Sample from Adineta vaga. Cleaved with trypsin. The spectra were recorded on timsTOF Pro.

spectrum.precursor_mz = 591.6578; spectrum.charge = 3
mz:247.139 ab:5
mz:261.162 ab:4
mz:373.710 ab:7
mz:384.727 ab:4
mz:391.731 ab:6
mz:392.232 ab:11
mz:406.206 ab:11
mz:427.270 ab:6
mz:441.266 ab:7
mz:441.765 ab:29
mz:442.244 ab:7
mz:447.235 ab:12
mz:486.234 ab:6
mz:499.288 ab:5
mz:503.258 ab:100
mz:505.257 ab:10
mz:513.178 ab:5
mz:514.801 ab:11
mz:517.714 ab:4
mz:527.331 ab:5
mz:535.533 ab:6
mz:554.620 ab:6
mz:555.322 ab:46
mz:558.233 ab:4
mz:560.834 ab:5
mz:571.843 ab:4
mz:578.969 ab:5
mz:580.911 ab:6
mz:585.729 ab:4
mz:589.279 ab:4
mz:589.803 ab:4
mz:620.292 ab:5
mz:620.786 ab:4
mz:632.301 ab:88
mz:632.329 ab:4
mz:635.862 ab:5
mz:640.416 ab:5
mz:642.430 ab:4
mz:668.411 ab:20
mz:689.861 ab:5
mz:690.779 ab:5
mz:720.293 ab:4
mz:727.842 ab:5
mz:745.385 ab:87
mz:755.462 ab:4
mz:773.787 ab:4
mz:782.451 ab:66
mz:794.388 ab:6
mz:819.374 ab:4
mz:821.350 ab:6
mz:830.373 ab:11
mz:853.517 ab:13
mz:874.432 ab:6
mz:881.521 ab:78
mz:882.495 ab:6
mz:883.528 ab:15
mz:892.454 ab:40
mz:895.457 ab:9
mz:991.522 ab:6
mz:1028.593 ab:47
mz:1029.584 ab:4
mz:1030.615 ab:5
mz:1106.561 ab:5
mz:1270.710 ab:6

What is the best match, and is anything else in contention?
TRPSIINVFIEPSSGR [almost certain]

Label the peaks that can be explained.
261.162,internal FI
391.731,b7²⁺
406.206,y4
441.266,b8²⁺
442.244,b4
486.234,y5-NH3
503.258,y5
514.801,b9²⁺
527.331,a5
555.322,b5
632.301,y6
635.862,b11²⁺
640.416,a6
668.411,b6
745.385,y7
782.451,b7
874.432,y8-H2O
881.521,b8
892.454,y8
991.522,y9
1028.593,b9
1270.710,b11

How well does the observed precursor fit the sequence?
Calc. m/z 591.6600, error -3.7 ppm.